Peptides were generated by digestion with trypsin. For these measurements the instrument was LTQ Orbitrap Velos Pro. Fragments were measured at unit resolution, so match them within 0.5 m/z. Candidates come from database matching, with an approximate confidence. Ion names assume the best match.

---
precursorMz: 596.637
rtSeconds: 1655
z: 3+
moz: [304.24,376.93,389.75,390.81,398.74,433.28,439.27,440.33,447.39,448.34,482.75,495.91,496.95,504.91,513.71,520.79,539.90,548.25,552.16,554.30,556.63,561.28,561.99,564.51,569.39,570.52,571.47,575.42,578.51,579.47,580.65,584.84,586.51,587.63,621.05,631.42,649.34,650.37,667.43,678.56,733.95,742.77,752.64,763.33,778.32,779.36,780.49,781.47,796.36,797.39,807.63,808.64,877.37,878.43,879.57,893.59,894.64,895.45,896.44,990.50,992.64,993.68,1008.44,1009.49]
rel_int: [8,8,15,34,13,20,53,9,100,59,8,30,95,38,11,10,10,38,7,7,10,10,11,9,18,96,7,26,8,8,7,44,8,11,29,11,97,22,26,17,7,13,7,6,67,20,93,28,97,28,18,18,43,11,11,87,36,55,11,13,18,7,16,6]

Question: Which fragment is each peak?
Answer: {"304.24": "y2", "433.28": "y3", "548.25": "y4", "649.34": "y5", "796.36": "y6", "398.74": "y6^2", "895.45": "y7", "1008.44": "y8", "504.91": "y8^2", "439.27": "b4", "554.30": "b5", "667.43": "b6", "780.49": "b7", "390.81": "b7^2", "893.59": "b8", "447.39": "b8^2", "992.64": "b9", "496.95": "b9^2", "570.52": "b10^2", "621.05": "b11^2", "678.56": "b12^2", "807.63": "b14^2", "990.50": "y8-H2O", "733.95": "b13-H2O^2", "561.28": "y9^2 or b10-H2O^2", "440.33": "b4 isotope", "781.47": "b7 isotope", "797.39": "y6 isotope", "894.64": "b8 isotope", "896.44": "y7 isotope", "993.68": "b9 isotope", "1009.49": "y8 isotope"}

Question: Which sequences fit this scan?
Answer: ANRPDIIIVM(ox)TDEER
Conf.: confident
Other possibilities: none close

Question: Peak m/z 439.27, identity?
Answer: m/z 439.27 corresponds to b4, i.e. the first 4 residues (ANRP), charge 1+.

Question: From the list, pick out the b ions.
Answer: b4, b5, b6, b7, b8, b9, b10, b11, b12 and b14.

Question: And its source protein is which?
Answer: Hydrolase (CAB90_03452, A0A2I7WBI0), residues 2 to 16; the same sequence is also encoded elsewhere (other genes: 1).

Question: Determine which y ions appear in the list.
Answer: y2, y3, y4, y5, y6, y7 and y8.